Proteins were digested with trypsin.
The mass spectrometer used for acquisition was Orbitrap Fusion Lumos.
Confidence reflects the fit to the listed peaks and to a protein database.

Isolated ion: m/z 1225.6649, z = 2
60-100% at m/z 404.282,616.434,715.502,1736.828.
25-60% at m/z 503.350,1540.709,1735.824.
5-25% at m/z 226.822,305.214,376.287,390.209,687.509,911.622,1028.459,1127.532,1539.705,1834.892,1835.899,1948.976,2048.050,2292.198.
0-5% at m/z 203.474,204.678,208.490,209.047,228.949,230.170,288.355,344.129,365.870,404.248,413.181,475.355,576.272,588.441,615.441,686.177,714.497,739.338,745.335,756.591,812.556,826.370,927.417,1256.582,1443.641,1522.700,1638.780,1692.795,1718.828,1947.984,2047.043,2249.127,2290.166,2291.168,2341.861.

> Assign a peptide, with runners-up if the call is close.
[+304.2071]-VVLVPVPWEVTTSYGEGASR - almost certain, 99%

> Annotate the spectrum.
305.214 intact tag
376.287 a1
390.209 y4
404.282 b1
413.181 internal PWE
475.355 a2
503.350 b2
576.272 y6
588.441 a3
616.434 b3
687.509 a4
715.502 b4
739.338 y7
812.556 b5
826.370 y8
911.622 b6
927.417 y9
1028.459 y10
1127.532 y11
1256.582 y12
1539.705 y14
1540.709 y14+i
1638.780 y15
1735.824 y16
1834.892 y17
1947.984 y18
2047.043 y19

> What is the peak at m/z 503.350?
The ion b2 accounts for m/z 503.350: the first 2 residues (VV), charge 1+.

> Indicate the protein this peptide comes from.
Putative arginase (Bd0356, Q6MQV0), residues 32 to 51.

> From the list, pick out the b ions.
b1, b2, b3, b4, b5 and b6.